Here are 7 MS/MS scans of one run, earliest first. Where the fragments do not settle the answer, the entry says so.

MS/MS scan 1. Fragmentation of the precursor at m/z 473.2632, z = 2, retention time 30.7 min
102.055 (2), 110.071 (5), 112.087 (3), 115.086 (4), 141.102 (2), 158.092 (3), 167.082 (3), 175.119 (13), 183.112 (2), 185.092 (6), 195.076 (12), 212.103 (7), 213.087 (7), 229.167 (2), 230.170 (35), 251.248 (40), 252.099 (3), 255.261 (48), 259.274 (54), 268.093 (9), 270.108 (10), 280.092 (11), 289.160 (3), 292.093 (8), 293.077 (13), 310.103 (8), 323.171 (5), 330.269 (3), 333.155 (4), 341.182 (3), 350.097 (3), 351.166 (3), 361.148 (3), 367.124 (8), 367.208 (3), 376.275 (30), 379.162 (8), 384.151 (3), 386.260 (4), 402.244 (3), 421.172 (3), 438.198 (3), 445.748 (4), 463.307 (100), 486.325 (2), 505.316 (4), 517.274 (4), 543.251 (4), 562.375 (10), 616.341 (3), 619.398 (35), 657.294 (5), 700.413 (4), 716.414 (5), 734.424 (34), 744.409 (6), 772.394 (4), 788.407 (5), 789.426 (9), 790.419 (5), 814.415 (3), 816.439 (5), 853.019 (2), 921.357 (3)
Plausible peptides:
* NPDGVSK(+229.16)	99%
PTMs: a TMT 6/10/11-plex tag on K7 | Calculated monoisotopic mass: 944.5130 Da
Ions assigned:
y2: 463.307
tag ion: 230.170
y4: 619.398
y5: 734.424
y1: 376.275
b2-NH3: 195.076
y3: 562.375
internal PDG: 270.108
b4-NH3: 367.124
b3-NH3: 310.103
b2: 212.103
y5-H2O: 716.414
b4: 384.151

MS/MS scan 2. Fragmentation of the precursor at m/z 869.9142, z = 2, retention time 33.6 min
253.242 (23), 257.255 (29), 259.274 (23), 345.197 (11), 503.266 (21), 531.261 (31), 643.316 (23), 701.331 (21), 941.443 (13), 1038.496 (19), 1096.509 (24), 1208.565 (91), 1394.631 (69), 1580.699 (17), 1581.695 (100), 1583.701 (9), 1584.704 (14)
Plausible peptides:
* (+229.16)-DGEP(+15.99)GPP(+15.99)GQP(+15.99)GSPGGR	20%
* (+229.16)-DGEP(+15.99)GPP(+15.99)GQPGSP(+15.99)GGR	20%
These differ only in where the modification sits.
Ions assigned (top candidate):
y13: 1208.565
y15: 1394.631
b3: 531.261
b9: 1096.509
y7: 643.316
b5: 701.331
a3: 503.266
y11: 1038.496
y10: 941.443
b1: 345.197

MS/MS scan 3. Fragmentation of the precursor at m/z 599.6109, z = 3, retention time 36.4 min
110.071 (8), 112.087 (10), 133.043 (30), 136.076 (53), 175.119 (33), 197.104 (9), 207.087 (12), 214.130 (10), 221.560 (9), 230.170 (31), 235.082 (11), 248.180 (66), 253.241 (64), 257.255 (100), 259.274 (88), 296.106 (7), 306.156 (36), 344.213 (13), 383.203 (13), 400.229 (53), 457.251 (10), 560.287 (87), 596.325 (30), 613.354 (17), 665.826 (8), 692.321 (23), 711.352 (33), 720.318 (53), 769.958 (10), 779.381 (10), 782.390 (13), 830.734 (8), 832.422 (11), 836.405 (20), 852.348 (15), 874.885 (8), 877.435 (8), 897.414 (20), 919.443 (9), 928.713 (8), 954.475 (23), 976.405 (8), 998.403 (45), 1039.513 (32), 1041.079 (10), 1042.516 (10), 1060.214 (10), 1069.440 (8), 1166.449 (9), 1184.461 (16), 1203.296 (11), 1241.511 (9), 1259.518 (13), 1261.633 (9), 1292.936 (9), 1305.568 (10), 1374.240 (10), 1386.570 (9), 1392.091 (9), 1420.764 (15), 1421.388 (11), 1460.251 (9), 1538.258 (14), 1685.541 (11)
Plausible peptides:
* (+229.16)-NTDC(+57.02)YDAN(+0.98)GRPQR	90%
PTMs: a TMT 6/10/11-plex tag on the N-terminus, carbamidomethylation on C4 and deamidation on N8 | Calculated monoisotopic mass: 1795.8111 Da
Ions assigned:
b3: 560.287
b4: 720.318
y3: 400.229
immonium Y: 136.076
b6: 998.403
y1: 175.119
y6-NH3: 711.352
tag ion: 230.170
immonium C(cam): 133.043
y5-NH3: 596.325
a4: 692.321
y8-NH3: 897.414
y5: 613.354
b8: 1184.461
y7-NH3: 782.390
y3-NH3: 383.203
b1: 344.213
immonium R-NH3: 112.087
b8-H2O: 1166.449
b7: 1069.440

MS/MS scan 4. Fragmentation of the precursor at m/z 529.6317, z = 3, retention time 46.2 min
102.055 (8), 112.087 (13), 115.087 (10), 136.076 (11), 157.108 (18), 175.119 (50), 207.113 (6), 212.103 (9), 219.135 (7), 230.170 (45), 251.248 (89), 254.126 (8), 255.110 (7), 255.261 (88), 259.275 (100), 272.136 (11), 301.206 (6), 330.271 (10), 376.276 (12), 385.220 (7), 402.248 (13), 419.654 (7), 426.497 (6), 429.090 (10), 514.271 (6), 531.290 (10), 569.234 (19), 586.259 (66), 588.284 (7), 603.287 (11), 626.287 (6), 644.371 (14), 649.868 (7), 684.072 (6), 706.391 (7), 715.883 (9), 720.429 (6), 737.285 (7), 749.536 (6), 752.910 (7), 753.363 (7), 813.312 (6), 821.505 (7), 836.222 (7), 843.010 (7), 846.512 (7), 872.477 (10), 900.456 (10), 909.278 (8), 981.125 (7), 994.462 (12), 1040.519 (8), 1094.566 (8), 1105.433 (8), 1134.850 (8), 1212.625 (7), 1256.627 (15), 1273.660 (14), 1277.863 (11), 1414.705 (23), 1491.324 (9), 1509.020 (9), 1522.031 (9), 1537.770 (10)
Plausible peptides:
* RNEADK(+229.16)IELNR	99%
PTMs: a TMT 6/10/11-plex tag on K6 | Calculated monoisotopic mass: 1585.8739 Da
Ions assigned:
b5: 586.259
y1: 175.119
tag ion: 230.170
b5-NH3: 569.234
y1-H2O: 157.108
y5: 644.371
y3: 402.248
immonium R-NH3: 112.087
y2-NH3: 272.136
y4: 531.290
b2-NH3: 254.126
immonium E: 102.055
y3-NH3: 385.220
b9++: 649.868

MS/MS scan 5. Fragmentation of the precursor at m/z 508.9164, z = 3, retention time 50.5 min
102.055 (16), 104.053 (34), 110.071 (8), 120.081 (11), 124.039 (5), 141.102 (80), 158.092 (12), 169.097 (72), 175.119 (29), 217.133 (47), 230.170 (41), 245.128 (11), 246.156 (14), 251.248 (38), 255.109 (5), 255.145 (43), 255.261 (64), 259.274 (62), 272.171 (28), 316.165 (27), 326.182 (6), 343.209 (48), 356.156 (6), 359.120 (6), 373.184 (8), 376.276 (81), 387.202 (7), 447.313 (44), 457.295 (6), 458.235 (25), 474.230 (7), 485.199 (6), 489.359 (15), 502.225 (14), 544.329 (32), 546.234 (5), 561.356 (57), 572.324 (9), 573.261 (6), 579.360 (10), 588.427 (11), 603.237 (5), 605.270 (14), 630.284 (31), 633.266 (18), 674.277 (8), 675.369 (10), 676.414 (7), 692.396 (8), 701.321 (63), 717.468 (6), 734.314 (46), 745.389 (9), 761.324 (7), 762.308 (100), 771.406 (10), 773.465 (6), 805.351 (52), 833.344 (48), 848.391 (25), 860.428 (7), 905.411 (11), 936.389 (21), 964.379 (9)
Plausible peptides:
* TDREMEAMNAK(+229.16)	99%
PTMs: a TMT 6/10/11-plex tag on K11 | Calculated monoisotopic mass: 1523.7275 Da
Ions assigned:
b6: 762.308
y1: 376.276
y3: 561.356
a7: 805.351
b7: 833.344
a6: 734.314
y2: 447.313
tag ion: 230.170
immonium M: 104.053
y3-NH3: 544.329
a8: 936.389
b5: 633.266
immonium E: 102.055
a5: 605.270
b4: 502.225
y4-NH3: 675.369
b8: 964.379
y4: 692.396
b3: 373.184
a4: 474.230
b4-NH3: 485.199
b3-NH3: 356.156
internal REME: 546.234

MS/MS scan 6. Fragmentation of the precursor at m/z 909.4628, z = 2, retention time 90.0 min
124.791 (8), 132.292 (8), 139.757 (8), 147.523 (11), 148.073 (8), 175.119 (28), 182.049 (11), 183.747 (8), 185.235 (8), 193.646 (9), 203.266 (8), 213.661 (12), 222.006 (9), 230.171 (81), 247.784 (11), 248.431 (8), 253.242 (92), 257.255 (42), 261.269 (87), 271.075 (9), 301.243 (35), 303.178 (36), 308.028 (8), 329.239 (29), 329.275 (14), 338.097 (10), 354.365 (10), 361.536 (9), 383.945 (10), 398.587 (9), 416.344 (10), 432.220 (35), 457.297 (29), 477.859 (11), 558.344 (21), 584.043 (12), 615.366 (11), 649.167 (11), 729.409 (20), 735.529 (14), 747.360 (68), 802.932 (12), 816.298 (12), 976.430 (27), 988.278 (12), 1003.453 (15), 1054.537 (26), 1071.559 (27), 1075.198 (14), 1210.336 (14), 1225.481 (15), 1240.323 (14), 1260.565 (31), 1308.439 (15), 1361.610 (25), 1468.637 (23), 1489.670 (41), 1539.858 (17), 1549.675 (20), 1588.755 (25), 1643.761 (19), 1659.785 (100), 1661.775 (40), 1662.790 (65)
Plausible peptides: not identified

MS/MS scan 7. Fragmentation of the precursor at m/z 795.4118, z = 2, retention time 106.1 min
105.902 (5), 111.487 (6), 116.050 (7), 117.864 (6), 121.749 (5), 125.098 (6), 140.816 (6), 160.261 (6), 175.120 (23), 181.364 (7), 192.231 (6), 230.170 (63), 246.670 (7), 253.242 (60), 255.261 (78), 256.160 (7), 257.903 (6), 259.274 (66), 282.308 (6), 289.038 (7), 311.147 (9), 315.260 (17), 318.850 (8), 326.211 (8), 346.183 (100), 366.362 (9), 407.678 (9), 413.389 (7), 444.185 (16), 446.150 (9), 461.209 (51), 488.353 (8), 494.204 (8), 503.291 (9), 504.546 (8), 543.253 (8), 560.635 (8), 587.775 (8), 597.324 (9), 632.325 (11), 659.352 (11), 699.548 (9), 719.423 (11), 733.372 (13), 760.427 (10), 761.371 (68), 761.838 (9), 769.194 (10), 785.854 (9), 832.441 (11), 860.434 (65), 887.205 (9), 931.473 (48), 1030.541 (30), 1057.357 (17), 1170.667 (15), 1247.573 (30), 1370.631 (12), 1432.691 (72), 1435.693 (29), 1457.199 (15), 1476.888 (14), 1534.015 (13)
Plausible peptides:
* (+229.16)-IC(+57.02)EEVAVVN(+0.98)GNR	98%
PTMs: a TMT 6/10/11-plex tag on the N-terminus, carbamidomethylation on C2 and deamidation on N9 | Calculated monoisotopic mass: 1588.8082 Da
Ions assigned:
y3: 346.183
b4: 761.371
b5: 860.434
tag ion: 230.170
y4: 461.209
b6: 931.473
b7: 1030.541
y11: 1247.573
y1: 175.120
a1: 315.260
y4-NH3: 444.185
a4: 733.372
y6: 659.352
a5: 832.441
b3: 632.325
b2: 503.291
y5-NH3: 543.253

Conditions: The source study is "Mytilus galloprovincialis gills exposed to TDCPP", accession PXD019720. Organism: Mytilus galloprovincialis. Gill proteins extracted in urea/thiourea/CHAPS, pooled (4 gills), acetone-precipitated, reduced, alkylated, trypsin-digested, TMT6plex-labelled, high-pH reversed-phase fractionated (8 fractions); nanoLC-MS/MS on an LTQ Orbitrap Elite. Conditions of this sample: run type: fraction series; material: gills; mixed conditions: control, solvent control (acetone) and TDCPP 10 µg/L at 7 and 28 days; extract: high pH reversed-phase peptide fraction; fraction: fraction 1. Protein cleavage by trypsin. The measurements were made on LTQ Orbitrap Elite.